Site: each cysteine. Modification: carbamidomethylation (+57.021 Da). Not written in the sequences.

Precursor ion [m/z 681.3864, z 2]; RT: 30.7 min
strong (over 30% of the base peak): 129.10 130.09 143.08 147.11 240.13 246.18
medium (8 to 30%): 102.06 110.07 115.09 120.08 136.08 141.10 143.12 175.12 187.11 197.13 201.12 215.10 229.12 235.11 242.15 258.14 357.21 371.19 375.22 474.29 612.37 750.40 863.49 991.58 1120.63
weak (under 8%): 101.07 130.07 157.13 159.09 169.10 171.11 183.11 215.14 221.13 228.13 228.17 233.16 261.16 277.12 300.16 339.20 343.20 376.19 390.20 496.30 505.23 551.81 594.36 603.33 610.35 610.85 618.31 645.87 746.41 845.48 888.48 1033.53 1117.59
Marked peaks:
| m/z | ion |
|---|---|
| 102.06 | imm. E |
| 115.09 | a2 |
| 120.08 | imm. F |
| 129.10 | y1-H2O |
| 130.09 | y1-NH3 |
| 143.08 | b2 |
| 143.12 | int AV-CO |
| 147.11 | y1 |
| 171.11 | int AV |
| 201.12 | int VE-CO |
| 228.17 | y2-H2O |
| 229.12 | int VE |
| 233.16 | int LF-CO |
| 240.13 | int EK-H2O |
| 242.15 | b3 |
| 246.18 | y2 |
| 258.14 | int EK |
| 261.16 | int LF |
| 277.12 | int FE |
| 300.16 | int AVE |
| 343.20 | a4 |
| 357.21 | y3-H2O |
| 371.19 | b4 |
| 375.22 | y3 |
| 376.19 | int FEV |
| 390.20 | int LFE |
| 474.29 | y4 |
| 496.30 | y8²⁺ |
| 505.23 | int FEVE |
| 551.81 | y9-H2O²⁺ |
| 594.36 | b6-H2O |
| 603.33 | y5 |
| 610.35 | y10²⁺ |
| 610.85 | y10²⁺ isotope |
| 612.37 | b6 |
| 645.87 | y11²⁺ |
| 750.40 | y6 |
| 845.48 | y7-H2O |
| 863.49 | y7 |
| 888.48 | b8 |
| 991.58 | y8 |
| 1120.63 | y9 |
What it could be: {"AAVEKLFEVEVK": 0.99}
PTMs: none; Chemical formula: C63H104N14O19; Precursor error: -1.4 ppm; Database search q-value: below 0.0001; Protein's organism: Aliivibrio salmonicida; Order not shown by the fragments: none

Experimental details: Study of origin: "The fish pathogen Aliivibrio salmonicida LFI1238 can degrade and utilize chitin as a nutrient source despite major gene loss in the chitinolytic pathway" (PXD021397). Taxon: Aliivibrio salmonicida LFI1238. Sample conditions: strain: LFI1238; medium: minimal medium with 1% beta-chitin as sole carbon source; time: mid-exponential phase. Proteins were proteolysed with trypsin. Tandem mass spectra were obtained on Q Exactive by means of HCD fragmentation.